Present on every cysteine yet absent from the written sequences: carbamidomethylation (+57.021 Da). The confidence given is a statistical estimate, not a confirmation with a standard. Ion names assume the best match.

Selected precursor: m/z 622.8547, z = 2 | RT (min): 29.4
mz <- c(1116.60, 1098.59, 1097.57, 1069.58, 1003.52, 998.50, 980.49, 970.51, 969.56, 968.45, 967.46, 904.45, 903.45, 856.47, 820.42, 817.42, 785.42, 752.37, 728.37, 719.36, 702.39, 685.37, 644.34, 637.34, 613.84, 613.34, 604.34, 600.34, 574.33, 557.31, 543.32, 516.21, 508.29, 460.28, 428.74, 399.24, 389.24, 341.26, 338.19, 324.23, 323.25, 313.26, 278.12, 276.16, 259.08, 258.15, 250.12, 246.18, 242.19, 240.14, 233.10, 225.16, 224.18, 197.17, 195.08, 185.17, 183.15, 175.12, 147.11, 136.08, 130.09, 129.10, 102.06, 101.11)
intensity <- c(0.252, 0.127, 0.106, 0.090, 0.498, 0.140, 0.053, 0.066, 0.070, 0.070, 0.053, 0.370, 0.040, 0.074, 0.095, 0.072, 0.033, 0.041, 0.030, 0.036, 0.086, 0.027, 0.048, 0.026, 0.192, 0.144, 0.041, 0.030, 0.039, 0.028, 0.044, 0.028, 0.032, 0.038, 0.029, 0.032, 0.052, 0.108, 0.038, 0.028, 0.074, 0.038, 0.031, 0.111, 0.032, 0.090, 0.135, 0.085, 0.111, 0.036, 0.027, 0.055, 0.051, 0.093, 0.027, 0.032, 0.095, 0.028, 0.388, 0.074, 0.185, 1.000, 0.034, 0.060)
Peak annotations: 101.11 = a_1 | 102.06 = imm. E | 129.10 = y_1-H2O | 130.09 = y_1-NH3 | 147.11 = y_1 | 224.18 = b_2-H2O | 225.16 = b_2-NH3 | 242.19 = b_2 | 258.15 = y_2-H2O | 276.16 = y_2 | 313.26 = a_3 | 323.25 = b_3-H2O | 324.23 = b_3-NH3 | 341.26 = b_3 | 389.24 = y_3 | 428.74 = b_8^2 | 460.28 = y_4 | 543.32 = b_5 | 574.33 = y_5 | 685.37 = y_6-NH3 | 702.39 = y_6 | 785.42 = b_7 | 817.42 = y_7 | 856.47 = b_8 | 904.45 = y_8 | 1003.52 = y_9 | 1098.59 = b_10 | 1116.60 = y_10
Possible peptides:
* KLVSDQNALEK | 0.99
Chemical formula: C53H93N15O19 | Calculated monoisotopic mass: 1243.6772 Da | Bond coverage: 10 of 10 | Protein: Putative competence-damage inducible protein (cinA, A0A7Z8G3Z2) | Position in protein: 88-98 | Precursor neutral mass: 1243.695 Da | Residues whose order the peaks leave open: none

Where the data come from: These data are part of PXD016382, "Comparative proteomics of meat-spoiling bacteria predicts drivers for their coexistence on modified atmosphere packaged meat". Digestion of the proteins employed trypsin. Data were collected with HCD fragmentation on Q Exactive HF-X.